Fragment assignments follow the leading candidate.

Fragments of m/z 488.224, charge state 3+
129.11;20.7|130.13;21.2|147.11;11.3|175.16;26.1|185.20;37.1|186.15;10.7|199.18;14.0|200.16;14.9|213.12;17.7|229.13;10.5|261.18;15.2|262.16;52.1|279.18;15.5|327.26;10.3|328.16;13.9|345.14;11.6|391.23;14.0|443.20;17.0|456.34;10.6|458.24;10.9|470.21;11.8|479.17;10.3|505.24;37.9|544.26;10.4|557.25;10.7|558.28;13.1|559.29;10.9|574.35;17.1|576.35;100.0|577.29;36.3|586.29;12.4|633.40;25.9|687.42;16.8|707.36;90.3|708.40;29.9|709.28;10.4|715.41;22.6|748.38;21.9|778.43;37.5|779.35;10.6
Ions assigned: 576.35 = y(5); 707.36 = y(6); 262.16 = y(2); 505.24 = y(4); 778.43 = y(7); 185.20 = a(2); 577.29 = y(5) 13C; 708.40 = y(6) 13C; 175.16 = y(1); 213.12 = b(2); 443.20 = b(4); 391.23 = y(3); 328.16 = b(3); 558.28 = y(5)-H2O; 557.25 = b(5); 779.35 = y(7) 13C
Top hit: LVDDNQAMANESR
Estimated confidence: secure, 99%
Calculated monoisotopic mass: 1461.6518 Da
Intensity explained: 61%
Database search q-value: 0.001
From protein: Small ribosomal subunit protein uS3c (rps3, Q08365)
Taxon: Chlamydomonas reinhardtii
Neutral mass: 1461.650 Da
Order not fixed by the main ion series: L1-V2

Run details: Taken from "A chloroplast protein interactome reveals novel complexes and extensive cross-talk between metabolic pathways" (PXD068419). The sample was prepared from Chlamydomonas reinhardtii. Sample details: material: cells; genotype: expressing Venus-3xFLAG-tagged chloroplast protein; treatment: anti-FLAG affinity purification; medium: TP medium, air bubbling, 150 umol photons m-2 s-1 light; extract: FLAG pull-down eluate, in-gel tryptic digest. Digested with trypsin. MS/MS acquired on Orbitrap Fusion Lumos. Fragment tolerance: 0.5 m/z.